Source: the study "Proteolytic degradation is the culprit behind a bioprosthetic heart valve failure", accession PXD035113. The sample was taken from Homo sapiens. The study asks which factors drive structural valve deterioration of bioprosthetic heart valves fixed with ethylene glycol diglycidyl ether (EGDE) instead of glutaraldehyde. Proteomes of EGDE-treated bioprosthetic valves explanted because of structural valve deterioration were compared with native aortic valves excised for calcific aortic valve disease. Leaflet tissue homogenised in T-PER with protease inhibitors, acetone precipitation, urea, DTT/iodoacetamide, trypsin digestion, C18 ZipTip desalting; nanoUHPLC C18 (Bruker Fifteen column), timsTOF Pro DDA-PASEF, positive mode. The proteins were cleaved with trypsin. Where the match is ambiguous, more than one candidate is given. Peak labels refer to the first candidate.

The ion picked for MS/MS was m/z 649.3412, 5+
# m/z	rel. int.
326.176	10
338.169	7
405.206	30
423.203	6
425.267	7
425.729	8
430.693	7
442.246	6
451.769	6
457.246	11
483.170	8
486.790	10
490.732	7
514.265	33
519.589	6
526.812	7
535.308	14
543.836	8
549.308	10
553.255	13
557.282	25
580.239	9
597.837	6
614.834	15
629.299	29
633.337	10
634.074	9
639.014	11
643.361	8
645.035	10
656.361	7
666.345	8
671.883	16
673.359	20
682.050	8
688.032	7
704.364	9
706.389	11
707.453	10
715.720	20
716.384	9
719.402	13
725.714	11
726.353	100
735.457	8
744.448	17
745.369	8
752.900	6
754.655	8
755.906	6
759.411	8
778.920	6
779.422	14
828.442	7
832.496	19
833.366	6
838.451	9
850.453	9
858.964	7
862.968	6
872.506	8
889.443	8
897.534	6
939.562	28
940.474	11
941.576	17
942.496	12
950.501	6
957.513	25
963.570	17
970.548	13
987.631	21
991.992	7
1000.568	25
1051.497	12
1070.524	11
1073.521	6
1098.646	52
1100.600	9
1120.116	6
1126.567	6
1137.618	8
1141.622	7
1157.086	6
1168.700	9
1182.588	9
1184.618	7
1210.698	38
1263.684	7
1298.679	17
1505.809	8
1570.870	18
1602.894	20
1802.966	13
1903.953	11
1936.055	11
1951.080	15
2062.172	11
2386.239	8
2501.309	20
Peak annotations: [(425.729, "b8++"), (457.246, "y3+"), (514.265, "y4+"), (614.834, "b11++"), (688.032, "b18+++"), (752.900, "b13++"), (755.906, "y13++"), (779.422, "b7+"), (838.451, "y7+"), (850.453, "b8+"), (942.496, "y16-H2O++"), (1051.497, "y9-NH3+"), (1100.600, "b10+"), (2501.309, "b22-NH3+")]
Interpretation: MPPRVPTAIHQLYLDSNKIETIPNGYFK
Confidence: fairly confident
Alternatives: n/a
PTMs: none | Formula: C149H232N38O41S | Bonds covered: 10 of 27 | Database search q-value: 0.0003 | From protein: Prolargin (PRELP, P51888) | Position in protein: 236-263 | Species: Homo sapiens